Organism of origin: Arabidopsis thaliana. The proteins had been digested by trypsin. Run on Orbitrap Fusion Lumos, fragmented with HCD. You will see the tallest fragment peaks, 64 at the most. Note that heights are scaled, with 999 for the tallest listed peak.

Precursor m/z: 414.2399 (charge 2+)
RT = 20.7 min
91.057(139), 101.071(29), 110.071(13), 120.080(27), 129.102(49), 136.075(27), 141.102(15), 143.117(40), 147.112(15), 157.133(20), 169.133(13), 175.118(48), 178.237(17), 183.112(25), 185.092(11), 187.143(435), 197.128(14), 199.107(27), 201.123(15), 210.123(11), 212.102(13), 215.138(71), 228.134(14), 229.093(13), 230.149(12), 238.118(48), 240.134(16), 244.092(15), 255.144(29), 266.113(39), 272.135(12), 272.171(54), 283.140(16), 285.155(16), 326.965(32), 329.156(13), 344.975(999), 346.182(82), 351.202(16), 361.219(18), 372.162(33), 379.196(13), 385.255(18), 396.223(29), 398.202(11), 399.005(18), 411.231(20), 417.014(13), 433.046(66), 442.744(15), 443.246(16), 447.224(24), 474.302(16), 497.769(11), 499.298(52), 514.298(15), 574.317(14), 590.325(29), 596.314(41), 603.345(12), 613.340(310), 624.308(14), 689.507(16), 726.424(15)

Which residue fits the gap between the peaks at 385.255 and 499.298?
Taking the difference yields 114.043, in agreement with asparagine (N), residue mass 114.043.

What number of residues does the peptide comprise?
7 residues long.

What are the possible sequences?
TLNNLPR [99%]

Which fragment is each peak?
175.118 y1; 187.143 a2; 197.128 b2-H2O; 215.138 b2; 255.144 y2-NH3; 272.171 y2; 385.255 y3; 499.298 y4; 596.314 y5-NH3; 613.340 y5; 726.424 y6

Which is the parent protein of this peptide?
MDIS1-interacting receptor like kinase 2 (MIK2, Q8VZG8), residues 569 to 575; the same sequence is also encoded elsewhere (other genes: 4).